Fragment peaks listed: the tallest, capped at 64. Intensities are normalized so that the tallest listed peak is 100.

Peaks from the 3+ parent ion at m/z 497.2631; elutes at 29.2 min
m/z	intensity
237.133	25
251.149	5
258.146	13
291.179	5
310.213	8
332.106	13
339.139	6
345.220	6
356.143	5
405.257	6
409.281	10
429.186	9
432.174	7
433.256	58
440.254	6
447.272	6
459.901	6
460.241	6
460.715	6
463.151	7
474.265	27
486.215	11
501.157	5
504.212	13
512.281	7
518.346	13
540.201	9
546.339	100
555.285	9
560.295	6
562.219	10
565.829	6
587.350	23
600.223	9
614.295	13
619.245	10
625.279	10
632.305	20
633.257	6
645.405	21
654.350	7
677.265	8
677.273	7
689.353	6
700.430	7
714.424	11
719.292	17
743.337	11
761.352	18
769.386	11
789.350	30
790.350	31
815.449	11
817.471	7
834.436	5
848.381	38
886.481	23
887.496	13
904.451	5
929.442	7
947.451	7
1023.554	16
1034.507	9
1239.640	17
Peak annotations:
ion	m/z
b2	251.149
y3	345.220
y4	474.265
y9(2+)	512.281
y5	587.350
y6	700.430
b7	790.350
y7	815.449
y9	1023.554
y11	1239.640
Putative IDs:
1. LHSQ[Deamidated]HADLLEGIR: 0.95
PTMs: deamidation on Q4 | Calculated mass: 1488.7685 Da | Precursor mass error: -0.7 ppm | Intensity explained: 17% | Bond coverage: 7 of 12 | Protein match: ATP synthase subunit alpha (atpA, B8H5I2) | Location: 473-485 | Protein's organism: Caulobacter vibrioides | Observed mass: 1488.767 Da | Residues the ladder does not order: L1-H2, S3-Q4, H5-A6, G11-R13

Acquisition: Sample species: Caulobacter vibrioides NA1000. Experimental condition: strain: NA1000; material: whole cells. Digestion of the proteins employed trypsin. Run on timsTOF Pro.